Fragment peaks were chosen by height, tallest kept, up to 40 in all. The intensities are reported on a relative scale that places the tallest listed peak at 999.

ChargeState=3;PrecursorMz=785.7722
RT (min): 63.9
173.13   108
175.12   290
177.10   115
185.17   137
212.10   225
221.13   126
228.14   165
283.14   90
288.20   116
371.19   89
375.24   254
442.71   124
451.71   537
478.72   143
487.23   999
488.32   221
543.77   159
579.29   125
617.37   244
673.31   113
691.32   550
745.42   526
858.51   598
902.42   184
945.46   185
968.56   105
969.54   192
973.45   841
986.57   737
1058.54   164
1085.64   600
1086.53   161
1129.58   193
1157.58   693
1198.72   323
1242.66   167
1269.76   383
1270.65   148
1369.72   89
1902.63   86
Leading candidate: (+57.02)-FRDNTPNAIAIVQLQELSLR (possible, 50%); else FRD(+57.02)NTPNAIAIVQLQELSLR (unlikely, 15%)
Peak annotations (first sequence): y1 = 175.12 | a1 = 177.10 | int PN = 212.10 | int VQ = 228.14 | int PNA = 283.14 | y2 = 288.20 | int LQE = 371.19 | y3 = 375.24 | b7-H2O²⁺ = 442.71 | b7²⁺ = 451.71 | b8-NH3²⁺ = 478.72 | b8²⁺ = 487.23 | y4 = 488.32 | b9²⁺ = 543.77 | b10²⁺ = 579.29 | y5 = 617.37 | b5-H2O = 673.31 | b5 = 691.32 | y6 = 745.42 | y7 = 858.51 | b7 = 902.42 | a8 = 945.46 | y8-H2O = 968.56 | y8-NH3 = 969.54 | b8 = 973.45 | y8 = 986.57 | a9 = 1058.54 | y9 = 1085.64 | b9 = 1086.53 | a10 = 1129.58 | b10 = 1157.58 | y10 = 1198.72 | y11 = 1269.76 | b12 = 1369.72

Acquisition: The origin of the sample is Homo sapiens. Digestion: trypsin. The measurements were made on Q Exactive HF.